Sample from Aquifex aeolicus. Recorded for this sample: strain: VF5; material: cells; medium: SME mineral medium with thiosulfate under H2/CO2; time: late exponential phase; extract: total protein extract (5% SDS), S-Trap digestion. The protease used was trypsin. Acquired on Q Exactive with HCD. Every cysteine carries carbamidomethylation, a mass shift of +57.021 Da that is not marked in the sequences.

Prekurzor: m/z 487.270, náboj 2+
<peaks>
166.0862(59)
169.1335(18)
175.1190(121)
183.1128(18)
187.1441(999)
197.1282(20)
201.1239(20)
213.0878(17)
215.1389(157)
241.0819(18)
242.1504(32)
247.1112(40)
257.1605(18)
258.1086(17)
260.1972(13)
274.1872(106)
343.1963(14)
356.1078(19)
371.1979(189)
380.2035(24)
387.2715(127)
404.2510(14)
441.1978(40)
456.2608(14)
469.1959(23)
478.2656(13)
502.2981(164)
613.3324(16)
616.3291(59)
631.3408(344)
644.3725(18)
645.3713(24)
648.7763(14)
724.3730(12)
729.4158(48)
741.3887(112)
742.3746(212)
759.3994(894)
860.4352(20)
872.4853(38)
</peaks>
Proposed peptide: TLQEDIVR
Certainty: almost certain, 99%
Other possibilities: -
Molecular formula: C41H72N12O15
Matched intensity: 88%
Backbone bonds with an ion: 7 of 7
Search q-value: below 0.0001
Source protein: Uncharacterized protein aq_545 (aq_545, O66822)
Protein positions: 377-384
Protein's organism: Aquifex aeolicus
Order taken from the database: none
Peaks accounted for: 175.1190 is y1; 187.1441 is a2; 197.1282 is b2-18; 215.1389 is b2; 242.1504 is int LQ; 257.1605 is y2-17; 258.1086 is int QE; 274.1872 is y2; 343.1963 is b3; 371.1979 is y6-18^2; 380.2035 is y6^2; 387.2715 is y3; 478.2656 is parent-18^2; 502.2981 is y4; 613.3324 is y5-18; 631.3408 is y5; 741.3887 is y6-18; 742.3746 is y6-17; 759.3994 is y6; 872.4853 is y7